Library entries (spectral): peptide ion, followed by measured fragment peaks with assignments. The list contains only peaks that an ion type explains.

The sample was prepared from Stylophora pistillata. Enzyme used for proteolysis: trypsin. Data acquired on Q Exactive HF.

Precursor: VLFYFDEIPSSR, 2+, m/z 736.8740
120.081 693 F immonium
136.076 255 Y immonium
175.118 248 y1
185.165 705 a2
213.159 999 b2
283.144 431 internal FY-CO
311.139 322 internal FY
360.228 272 b3
429.210 102 y4-NH3
446.235 751 y4
559.322 218 y5
688.364 360 y6
803.390 476 y7
950.455 687 y8
1113.516 590 y9
1260.588 510 y10
Certainty: high, 99%